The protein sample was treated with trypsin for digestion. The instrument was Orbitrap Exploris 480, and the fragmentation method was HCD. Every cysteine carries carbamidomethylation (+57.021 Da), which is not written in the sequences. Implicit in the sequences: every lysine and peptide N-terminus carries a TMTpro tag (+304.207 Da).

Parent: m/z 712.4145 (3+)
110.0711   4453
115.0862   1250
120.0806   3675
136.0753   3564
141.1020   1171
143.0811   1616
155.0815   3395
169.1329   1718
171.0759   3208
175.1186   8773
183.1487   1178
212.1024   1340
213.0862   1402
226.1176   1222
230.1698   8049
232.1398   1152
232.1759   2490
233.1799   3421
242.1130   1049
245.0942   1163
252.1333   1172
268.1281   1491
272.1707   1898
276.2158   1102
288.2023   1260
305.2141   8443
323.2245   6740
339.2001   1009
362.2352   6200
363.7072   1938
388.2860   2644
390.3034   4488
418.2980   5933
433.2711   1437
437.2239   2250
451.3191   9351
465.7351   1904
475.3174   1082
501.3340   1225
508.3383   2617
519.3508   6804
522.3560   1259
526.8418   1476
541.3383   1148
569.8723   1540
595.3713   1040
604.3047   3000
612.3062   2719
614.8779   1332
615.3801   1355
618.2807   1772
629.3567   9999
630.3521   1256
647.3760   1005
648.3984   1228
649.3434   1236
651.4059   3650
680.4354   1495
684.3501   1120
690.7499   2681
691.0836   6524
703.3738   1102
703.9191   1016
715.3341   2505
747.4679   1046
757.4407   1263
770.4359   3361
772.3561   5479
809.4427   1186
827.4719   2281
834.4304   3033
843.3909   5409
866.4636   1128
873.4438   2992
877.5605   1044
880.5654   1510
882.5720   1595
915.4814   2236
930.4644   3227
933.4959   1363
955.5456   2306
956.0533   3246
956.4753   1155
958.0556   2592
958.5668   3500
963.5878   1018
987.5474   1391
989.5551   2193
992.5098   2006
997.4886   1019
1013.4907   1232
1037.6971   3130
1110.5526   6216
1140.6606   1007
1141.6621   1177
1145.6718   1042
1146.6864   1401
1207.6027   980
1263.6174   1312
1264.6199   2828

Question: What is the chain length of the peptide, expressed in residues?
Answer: 11 residues.

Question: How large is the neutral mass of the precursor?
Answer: 2134.222 Da = 3 × (m/z − 1.00728).

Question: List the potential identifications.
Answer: IM(+15.99)GPN(+0.98)YTPGKK
Confidence: 0.95
Close rivals: none found

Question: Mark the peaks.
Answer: {"y(1)+": 451.3191, "y(4)+": 1037.6971, "y(4)++": 519.3508, "y(5)++": 569.8723, "y(6)++": 651.4059, "y(8)++": 757.4407, "b(1)+": 418.2980, "b(5)+": 834.4304, "b(6)+": 997.4886, "b(2)-CH4SO+": 501.3340, "b(5)-CH4SO+": 770.4359, "b(6)-CH4SO+": 933.4959, "a(1)+": 390.3034, "p-CH4SO+++": 691.0836, "immonium Y": 136.0753, "tag ion": 305.2141}

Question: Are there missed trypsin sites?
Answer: missed=1; after K10.